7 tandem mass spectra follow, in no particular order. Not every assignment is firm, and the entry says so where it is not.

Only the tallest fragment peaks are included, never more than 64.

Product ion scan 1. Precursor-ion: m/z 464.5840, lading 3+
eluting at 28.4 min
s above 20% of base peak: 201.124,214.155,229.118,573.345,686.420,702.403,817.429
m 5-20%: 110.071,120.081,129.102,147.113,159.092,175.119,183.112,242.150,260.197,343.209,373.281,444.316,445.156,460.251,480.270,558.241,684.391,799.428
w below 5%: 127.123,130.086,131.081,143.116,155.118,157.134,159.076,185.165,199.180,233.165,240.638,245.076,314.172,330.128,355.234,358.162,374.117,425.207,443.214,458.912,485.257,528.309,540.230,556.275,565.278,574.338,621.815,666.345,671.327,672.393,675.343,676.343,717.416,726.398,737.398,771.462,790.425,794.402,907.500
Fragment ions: -
Best match: no reliable match

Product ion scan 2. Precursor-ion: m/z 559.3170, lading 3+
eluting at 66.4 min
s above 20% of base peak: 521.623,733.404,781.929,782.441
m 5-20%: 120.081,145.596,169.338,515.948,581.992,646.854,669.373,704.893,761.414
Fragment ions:
669.373	y12^2+
704.893	y13^2+
733.404	y14^2+
781.929	y15^2+
521.623	y15^3+
Best match: LPGAIDVIGQTITISR and a sodium ion in place of a proton (+21.982 Da), position not fixed by the fragments
Chance of being right: 40%
Close rivals: other (60%)

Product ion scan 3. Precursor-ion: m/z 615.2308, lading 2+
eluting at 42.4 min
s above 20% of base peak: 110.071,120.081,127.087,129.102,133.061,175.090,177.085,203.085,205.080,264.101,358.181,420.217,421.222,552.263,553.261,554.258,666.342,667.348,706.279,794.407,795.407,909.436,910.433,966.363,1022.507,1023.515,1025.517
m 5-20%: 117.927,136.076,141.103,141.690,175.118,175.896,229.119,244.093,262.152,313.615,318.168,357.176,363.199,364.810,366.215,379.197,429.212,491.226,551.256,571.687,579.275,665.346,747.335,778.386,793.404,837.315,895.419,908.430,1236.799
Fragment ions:
133.061	y1
264.101	y2
706.279	b5
837.315	b6
966.363	b7
110.071	imm H
120.081	imm F
Best match: HNFC(cam)FMEMN
Chance of being right: 70%
Close rivals: other (30%)

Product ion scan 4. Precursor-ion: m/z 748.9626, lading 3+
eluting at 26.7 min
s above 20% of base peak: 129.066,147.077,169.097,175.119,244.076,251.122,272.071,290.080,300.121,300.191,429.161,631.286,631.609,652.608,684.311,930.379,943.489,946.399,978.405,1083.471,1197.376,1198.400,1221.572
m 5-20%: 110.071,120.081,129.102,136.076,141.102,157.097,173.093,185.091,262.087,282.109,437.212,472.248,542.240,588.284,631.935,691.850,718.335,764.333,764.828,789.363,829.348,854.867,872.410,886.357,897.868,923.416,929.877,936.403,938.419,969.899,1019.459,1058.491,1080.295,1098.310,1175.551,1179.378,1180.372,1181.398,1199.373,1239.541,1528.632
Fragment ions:
175.119	y1
437.212	y3
631.286	y4
718.335	y5
789.363	y6
936.403	y7
1083.471	y8
542.240	y8^2+
1239.541	y10
684.311	y12^2+
764.333	y13^2+
886.357	y15^2+
929.877	y16^2+
978.405	y17^2+
652.608	y17^3+
290.080	b2
1175.551	y10-CH4SO
946.399	y17-CH4SO^2+
969.899	y17-NH3^2+
272.071	b2-H2O
262.087	a2
282.109	int. PSD-H2O
300.121	int. PSD
429.161	int. PSDE
110.071	imm H
120.081	imm F
764.828	y13^2+ isotope
930.379	y16^2+ isotope
Best match: EC(cam)PSDEC(cam)GAGVFM(ox)ASH(cam)FDR
Chance of being right: 90%
Close rivals: n/a
PTMs: carbamidomethylation on C2, carbamidomethylation on C7, oxidation on M13 and carbamidomethylation on H16; Monoisotopic mass: 2243.8670 Da; Precursor error: -0.5 ppm; Backbone bonds with an ion: 13 of 18; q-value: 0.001; Source protein: Ubiquitin-ribosomal protein eS31 fusion protein (RPS27A, P62979); Taxon: Homo sapiens; Residues whose order the peaks leave open: E1-C2, D5-E6, G8-A9, G10-V11, F17-D18

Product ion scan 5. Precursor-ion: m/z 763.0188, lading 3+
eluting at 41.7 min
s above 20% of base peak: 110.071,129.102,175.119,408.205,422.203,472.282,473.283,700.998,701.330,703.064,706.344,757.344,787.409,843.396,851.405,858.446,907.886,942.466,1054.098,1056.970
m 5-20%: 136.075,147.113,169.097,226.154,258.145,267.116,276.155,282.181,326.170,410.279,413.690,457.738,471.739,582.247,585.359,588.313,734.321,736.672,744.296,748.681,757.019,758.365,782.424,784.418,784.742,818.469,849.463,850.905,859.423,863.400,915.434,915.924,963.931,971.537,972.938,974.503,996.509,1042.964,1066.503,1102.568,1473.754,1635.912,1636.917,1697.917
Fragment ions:
175.119	y1
473.283	y4
588.313	y5
787.409	y7
858.446	y8
971.537	y9
1102.568	y10
915.434	y17^2+
972.938	y18^2+
700.998	y19^3+
907.886	b17^2+
1056.970	b20^2+
963.931	y18-H2O^2+
757.019	precursor-H2O^3+
757.344	precursor-NH3^3+
136.075	imm Y
701.330	y19^3+ isotope
Best match: ADRDESSPYAAMLAAQDVAQR with a sodium ion in place of a proton (+21.982 Da); the site is not settled
Chance of being right: 40%
Close rivals: other (60%)

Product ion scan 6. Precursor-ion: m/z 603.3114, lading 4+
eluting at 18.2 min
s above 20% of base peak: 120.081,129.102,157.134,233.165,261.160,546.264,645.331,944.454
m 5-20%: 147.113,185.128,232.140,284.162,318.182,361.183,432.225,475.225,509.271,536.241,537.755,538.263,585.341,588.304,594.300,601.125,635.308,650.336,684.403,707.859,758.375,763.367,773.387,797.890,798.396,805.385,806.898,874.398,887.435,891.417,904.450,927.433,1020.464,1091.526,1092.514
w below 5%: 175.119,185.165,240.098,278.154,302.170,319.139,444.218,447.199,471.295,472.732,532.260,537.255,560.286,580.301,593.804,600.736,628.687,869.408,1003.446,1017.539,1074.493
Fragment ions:
175.119	y1
650.336	y11^2+
707.859	y12^2+
758.375	y13^2+
806.898	y14^2+
538.263	y14^3+
471.295	b5
585.341	b6
684.403	b7
797.890	y14-H2O^2+
798.396	y14-NH3^2+
904.450	y16-H2O^2+
284.162	b6-H2O^2+
Best match: KGSVVNVNPTN(deam)TRPQSDTPEIR
Chance of being right: 85%
Close rivals: other (15%)
PTMs: deamidation on N11; Monoisotopic mass: 2409.2248 Da; Precursor error: -3.4 ppm; Backbone bonds with an ion: 8 of 21; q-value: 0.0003; Source protein: Mitogen-activated protein kinase kinase kinase kinase 4 (MAP4K4, O95819); Taxon: Homo sapiens; Residues whose order the peaks leave open: K1-V5, T12-I21

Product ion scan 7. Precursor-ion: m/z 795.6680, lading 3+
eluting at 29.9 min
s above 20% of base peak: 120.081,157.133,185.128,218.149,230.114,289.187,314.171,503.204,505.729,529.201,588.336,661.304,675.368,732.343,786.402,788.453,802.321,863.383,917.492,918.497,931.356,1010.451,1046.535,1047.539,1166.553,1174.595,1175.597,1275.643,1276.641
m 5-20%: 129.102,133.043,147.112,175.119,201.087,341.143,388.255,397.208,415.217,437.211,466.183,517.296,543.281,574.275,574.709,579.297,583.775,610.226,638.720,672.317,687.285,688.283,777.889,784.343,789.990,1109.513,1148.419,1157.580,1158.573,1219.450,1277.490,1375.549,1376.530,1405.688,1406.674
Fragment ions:
175.119	y1
437.211	y3
574.275	y4
661.304	y5
732.343	y6
863.383	y7
1010.451	y8
505.729	y8^2+
1109.513	y9
1166.553	y10
583.775	y10^2+
503.204	b3
687.285	b5
802.321	b6
931.356	b7
466.183	b7^2+
1148.419	b9
574.709	b9^2+
1219.450	b10
610.226	b10^2+
1375.549	b12
789.990	precursor-NH3^3+
120.081	imm F
133.043	imm C(cam)
Best match: (cam)-REC(cam)PSDEC(cam)GAGVFMASHFDR
Chance of being right: 40%
Close rivals: RE(cam)C(cam)PSDEC(cam)GAGVFMASHFDR (30%); other (30%)

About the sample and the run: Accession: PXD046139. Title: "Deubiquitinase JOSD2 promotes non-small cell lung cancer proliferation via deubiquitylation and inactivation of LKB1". Biological source: Homo sapiens. Sample details: material: cell lysate affinity pull-down. Proteolysis was carried out with trypsin. Recorded with HCD fragmentation (instrument: Q Exactive Plus).